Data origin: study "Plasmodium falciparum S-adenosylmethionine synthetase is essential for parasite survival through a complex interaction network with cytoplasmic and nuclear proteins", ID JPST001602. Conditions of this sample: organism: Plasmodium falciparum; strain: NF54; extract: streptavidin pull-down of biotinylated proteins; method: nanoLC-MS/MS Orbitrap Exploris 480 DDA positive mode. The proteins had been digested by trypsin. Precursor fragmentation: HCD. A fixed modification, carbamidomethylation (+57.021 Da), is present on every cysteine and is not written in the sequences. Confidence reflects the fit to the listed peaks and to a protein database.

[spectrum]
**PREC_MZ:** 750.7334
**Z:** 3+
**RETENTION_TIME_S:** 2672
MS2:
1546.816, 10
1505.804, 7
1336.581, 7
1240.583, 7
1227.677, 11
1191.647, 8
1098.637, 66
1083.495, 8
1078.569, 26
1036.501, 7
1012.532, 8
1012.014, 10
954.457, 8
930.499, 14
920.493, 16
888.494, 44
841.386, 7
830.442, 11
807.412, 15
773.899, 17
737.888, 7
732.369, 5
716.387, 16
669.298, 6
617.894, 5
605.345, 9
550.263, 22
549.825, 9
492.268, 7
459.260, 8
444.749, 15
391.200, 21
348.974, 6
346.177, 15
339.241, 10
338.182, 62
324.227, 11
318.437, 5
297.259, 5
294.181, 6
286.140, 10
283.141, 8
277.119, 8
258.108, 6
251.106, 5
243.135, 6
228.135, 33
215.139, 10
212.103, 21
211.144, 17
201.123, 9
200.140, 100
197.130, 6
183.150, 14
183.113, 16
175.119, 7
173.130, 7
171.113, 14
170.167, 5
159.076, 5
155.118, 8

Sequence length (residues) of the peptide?
19 amino acid residues.

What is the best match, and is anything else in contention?
1) NLYSLLDGFEPLPLKPDYR - 99%

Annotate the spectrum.
173.130,int SL-CO
175.119,y1
183.113,int SL-H2O
183.150,int PL-CO
200.140,a2
201.123,int SL
211.144,int PL
228.135,b2
277.119,int FE
286.140,int LDG
324.227,int LPL
338.182,y2
339.241,int PLK
391.200,b3
444.749,y7++
549.825,y9++
550.263,y4
716.387,y12++
773.899,y13++
830.442,y14++
888.494,y7
930.499,y16++
1098.637,y9
1227.677,y10

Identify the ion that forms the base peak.
The annotation at m/z 200.140 is a2, which stands for the first 2 residues (NL), charge 1+, minus CO.

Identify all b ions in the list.
b2 and b3.